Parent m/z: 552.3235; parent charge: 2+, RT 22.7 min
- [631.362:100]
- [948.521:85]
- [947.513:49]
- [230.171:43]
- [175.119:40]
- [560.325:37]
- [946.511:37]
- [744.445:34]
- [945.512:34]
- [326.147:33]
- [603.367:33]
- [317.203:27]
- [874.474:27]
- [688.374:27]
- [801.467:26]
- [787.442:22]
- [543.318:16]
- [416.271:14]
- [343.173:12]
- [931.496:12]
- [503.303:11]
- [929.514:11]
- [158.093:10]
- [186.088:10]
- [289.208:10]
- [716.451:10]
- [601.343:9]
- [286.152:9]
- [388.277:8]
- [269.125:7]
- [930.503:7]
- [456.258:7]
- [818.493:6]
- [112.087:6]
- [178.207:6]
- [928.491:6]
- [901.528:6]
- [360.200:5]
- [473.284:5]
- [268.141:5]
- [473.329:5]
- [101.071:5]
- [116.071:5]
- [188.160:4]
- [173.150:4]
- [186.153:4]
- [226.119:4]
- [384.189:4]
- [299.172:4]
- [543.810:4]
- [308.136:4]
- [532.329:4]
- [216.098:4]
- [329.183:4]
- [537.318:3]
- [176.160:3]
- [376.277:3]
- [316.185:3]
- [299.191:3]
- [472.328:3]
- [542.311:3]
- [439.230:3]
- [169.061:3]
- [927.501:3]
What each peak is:
ion	m/z
immonium Q	101.07
immonium R-NH3	112.09
y1-NH3	158.09
y1	175.12
GQ internal	186.09
SGA internal	216.10
whole tag	230.17
y2-NH3	286.15
a1	289.21
LGQ internal	299.17
b1	317.20
SGAL internal	329.18
y3-NH3	343.17
y3	360.20
a2	388.28
b2	416.27
y4-NH3	456.26
y4	473.28
b3	503.30
a4	532.33
b4-H2O	542.31
precursor-H2O++	543.32
precursor-NH3++	543.81
b4	560.33
y6	601.34
a5	603.37
b5	631.36
y7	688.37
a6	716.45
b6	744.45
y8	787.44
b7	801.47
Possible identities: {"[TMT6plex]-SVSGALGQR": "99%"}
Modifications: a TMT 6/10/11-plex tag on the N-terminus; Formula: C43[13C]4H83N14[15N]O15; Theoretical neutral mass: 1102.6298 Da; Bond coverage: 8 of 8; Residues whose order the peaks leave open: none

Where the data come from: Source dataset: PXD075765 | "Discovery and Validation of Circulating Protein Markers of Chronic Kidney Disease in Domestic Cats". The sample material stems from Felis catus. Automated serum protein digestion on a liquid handler; nano RP-LC (C18, 50 cm, 180 min) on Orbitrap Fusion Lumos, positive DDA with HCD; cohort 2 used Vanquish Neo and FAIMS Pro (CV -45/-60/-75 V). For digestion, trypsin was used. The experiment used Orbitrap Fusion Lumos as its mass spectrometer.